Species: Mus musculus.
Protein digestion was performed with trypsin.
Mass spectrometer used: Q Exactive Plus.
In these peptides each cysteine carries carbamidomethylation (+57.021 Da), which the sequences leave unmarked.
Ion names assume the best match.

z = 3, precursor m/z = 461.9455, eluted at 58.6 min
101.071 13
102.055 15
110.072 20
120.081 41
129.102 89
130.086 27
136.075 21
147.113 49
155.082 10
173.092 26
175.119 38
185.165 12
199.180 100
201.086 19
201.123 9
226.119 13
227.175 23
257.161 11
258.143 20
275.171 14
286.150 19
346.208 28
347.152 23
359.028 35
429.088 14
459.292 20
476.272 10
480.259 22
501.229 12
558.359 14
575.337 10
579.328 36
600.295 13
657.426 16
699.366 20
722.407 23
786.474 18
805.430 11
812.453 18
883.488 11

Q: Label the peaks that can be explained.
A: [(101.071, "Q immonium"), (102.055, "E immonium"), (129.102, "y1-H2O+"), (130.086, "y1-NH3+"), (147.113, "y1+"), (199.180, "a2+"), (227.175, "b2+"), (257.161, "y2-H2O+"), (258.143, "y2-NH3+"), (275.171, "y2+"), (346.208, "y3+"), (459.292, "y4+"), (558.359, "y5+"), (579.328, "y11++"), (657.426, "y6+"), (786.474, "y7+")]

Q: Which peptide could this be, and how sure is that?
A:
1. IIAGDKEVVIAQK [99%]